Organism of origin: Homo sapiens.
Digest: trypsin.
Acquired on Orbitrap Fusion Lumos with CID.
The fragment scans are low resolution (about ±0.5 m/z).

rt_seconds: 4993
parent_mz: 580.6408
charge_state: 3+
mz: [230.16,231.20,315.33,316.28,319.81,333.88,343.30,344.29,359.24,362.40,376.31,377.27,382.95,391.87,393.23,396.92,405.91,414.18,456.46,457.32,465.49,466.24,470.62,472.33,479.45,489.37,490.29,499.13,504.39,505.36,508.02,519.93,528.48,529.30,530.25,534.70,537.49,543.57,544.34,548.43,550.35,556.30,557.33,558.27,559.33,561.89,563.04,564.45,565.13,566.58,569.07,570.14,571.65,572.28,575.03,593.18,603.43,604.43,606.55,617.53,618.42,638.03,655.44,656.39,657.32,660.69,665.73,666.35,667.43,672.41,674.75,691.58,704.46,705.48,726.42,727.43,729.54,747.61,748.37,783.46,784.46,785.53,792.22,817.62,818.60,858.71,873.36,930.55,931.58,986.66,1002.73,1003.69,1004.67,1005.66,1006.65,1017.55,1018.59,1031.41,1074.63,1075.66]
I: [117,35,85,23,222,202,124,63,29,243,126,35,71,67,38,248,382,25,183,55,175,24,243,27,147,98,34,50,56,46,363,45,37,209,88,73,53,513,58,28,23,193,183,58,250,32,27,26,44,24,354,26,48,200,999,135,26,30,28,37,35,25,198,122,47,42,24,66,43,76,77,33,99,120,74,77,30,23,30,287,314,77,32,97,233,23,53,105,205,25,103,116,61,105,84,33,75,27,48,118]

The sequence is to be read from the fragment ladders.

The precursor at m/z 580.6408, charge 3+, has a neutral mass of 1738.901 Da.

Reading from the C-terminal end, the y series starts at water plus a proton (19.018):
y(n) 393.23: +374.21 = an open gap
y(n) 556.30: +163.07 = Y
y(n) 655.44: +99.14 = V
y(n) 726.42: +70.98 = A
y(n) 930.55: +204.13 = possibly F + G, or G + M(+15.99) (order not shown)
y(n) 1017.55: +87.00 = S
y(n) 1074.63: +57.08 = G
Last y ion to MH+: 665.28 = an open gap

Starting from a proton (1.007), the b series reads from the N-terminus:
b1 359.24: +358.23 = E with the terminal +229.16
b2 472.33: +113.09 = L/I
b3 529.30: +56.97 = G
b4 666.35: +137.05 = H

Reading, N- to C-terminus: (tmt)-ELGHGS<204.13>AVY<374.21> (unresolved stretches are given as masses). Mass does not tell L from I, so L stands for either.

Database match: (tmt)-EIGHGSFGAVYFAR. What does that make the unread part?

204.13 Da is FG, whose residues add up to 204.090.
374.21 Da is FAR, whose residues add up to 374.207.
Total: 1738.899 Da calculated, 1738.901 Da from the precursor.

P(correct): 99%
Assignments: b4++ = 333.88, b1+ = 359.24, b5++ = 362.40, y3-NH3+ = 376.31, y3-NH3+ isotope = 377.27, y3+ = 393.23, b6++ = 405.91, b2+ = 472.33, b7++ = 479.45, b8++ = 508.02, b3+ = 529.30, b3+ isotope = 530.25, b9++ = 543.57, y4+ = 556.30, parent-H2O+++ = 575.03, b10++ = 593.18, y5+ = 655.44, b4+ = 666.35, b5-H2O+ = 705.48, y6+ = 726.42, y7+ or b13++ = 783.46, y8+ = 930.55, y9+ = 1017.55, y10+ = 1074.63